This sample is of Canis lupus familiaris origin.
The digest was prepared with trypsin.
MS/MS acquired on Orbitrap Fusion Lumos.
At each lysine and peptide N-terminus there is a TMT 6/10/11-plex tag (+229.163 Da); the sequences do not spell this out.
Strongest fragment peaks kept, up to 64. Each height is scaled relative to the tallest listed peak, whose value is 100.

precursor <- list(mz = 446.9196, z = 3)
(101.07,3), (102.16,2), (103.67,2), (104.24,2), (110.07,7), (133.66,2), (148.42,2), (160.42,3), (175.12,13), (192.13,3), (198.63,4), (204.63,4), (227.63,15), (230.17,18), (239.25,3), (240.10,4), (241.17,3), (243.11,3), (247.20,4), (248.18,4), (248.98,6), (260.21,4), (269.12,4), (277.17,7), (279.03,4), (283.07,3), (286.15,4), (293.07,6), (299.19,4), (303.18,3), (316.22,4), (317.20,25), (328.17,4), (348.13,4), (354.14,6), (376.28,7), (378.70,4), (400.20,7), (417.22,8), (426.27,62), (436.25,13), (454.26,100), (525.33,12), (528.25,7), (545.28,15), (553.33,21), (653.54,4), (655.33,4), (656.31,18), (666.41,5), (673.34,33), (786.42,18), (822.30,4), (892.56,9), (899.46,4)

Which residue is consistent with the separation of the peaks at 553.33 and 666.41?
With a residue mass of 113.08, leucine or isoleucine (L/I) matches the gap of 113.08.

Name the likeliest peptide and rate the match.
SHVLQQNQR
Confidence: near certain

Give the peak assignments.
imm(Q): 101.07
imm(H): 110.07
y1+: 175.12
b2++: 227.63
whole tag: 230.17
internal QN: 243.11
b3++: 277.17
y2-NH3+: 286.15
y2+: 303.18
b1+: 317.20
y3-NH3+: 400.20
y3+: 417.22
a2+: 426.27
b2-H2O+: 436.25
b2+: 454.26
a3+: 525.33
y4-NH3+: 528.25
y4+: 545.28
b3+: 553.33
y5-NH3+: 656.31
b4+: 666.41
y5+: 673.34
y6+: 786.42